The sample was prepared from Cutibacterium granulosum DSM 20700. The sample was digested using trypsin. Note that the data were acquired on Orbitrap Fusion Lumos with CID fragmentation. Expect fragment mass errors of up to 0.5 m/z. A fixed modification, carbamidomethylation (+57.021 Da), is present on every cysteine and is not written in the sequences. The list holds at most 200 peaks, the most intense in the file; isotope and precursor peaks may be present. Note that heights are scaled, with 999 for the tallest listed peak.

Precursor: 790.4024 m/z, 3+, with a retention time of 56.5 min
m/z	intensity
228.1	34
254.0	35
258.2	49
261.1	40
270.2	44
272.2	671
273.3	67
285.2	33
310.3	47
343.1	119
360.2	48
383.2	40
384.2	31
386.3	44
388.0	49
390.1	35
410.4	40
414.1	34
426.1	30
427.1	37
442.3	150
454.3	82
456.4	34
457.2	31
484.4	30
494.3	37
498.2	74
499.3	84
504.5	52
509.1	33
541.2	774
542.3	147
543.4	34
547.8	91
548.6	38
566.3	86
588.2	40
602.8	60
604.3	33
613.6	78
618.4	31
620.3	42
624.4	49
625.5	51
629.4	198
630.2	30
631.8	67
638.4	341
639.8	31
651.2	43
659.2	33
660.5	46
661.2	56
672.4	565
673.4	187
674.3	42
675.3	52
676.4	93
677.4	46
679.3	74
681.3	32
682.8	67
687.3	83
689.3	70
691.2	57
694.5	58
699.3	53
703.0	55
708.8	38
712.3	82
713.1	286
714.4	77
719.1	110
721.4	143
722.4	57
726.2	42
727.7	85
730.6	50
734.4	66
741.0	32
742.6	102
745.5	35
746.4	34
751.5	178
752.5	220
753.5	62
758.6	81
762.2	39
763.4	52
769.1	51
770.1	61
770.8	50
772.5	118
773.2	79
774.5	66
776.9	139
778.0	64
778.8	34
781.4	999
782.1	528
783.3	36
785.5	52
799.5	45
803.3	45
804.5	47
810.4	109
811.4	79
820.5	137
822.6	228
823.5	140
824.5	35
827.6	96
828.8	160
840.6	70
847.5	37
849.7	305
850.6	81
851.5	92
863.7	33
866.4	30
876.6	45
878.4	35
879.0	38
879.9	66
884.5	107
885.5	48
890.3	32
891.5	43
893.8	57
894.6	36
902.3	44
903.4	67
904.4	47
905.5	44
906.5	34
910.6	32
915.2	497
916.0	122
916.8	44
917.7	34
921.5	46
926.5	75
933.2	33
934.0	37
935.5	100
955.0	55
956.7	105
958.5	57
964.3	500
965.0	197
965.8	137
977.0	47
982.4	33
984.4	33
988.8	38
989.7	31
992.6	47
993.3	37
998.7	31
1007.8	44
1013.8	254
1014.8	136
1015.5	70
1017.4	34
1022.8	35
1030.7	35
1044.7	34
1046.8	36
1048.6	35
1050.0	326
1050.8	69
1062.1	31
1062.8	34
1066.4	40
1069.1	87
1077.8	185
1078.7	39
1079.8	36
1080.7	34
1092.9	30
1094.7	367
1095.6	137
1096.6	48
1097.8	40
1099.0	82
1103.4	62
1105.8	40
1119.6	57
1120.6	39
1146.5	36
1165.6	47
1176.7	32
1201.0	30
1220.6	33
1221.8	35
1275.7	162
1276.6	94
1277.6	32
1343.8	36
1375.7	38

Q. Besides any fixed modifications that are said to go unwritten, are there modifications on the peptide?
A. No reportable modification.

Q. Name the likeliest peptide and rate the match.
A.
1. ATPHNTAEPGDIAPLVLMPGDPR [0.99]

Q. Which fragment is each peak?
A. 270.2 -> b3, 272.2 -> y2, 541.2 -> y5, 542.3 -> y5 isotope, 629.4 -> b13-H2O 2+, 638.4 -> b13 2+, 672.4 -> y6, 673.4 -> y6 isotope, 676.4 -> b7-NH3, 677.4 -> b7-NH3 isotope, 687.3 -> b14 2+, 785.5 -> y7, 822.6 -> b8, 823.5 -> b8 isotope, 849.7 -> b17 2+, 884.5 -> y8, 885.5 -> y8 isotope, 915.2 -> b18 2+, 1050.0 -> b21 2+, 1094.7 -> y10, 1095.6 -> y10 isotope, 1099.0 -> y21 2+, 1165.6 -> y11, 1275.7 -> b13, 1276.6 -> b13 isotope

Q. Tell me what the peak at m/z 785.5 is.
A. m/z 785.5 corresponds to y7, i.e. the last 7 residues (LMPGDPR), charge 1+.

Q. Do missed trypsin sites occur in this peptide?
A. Missed sites: 0.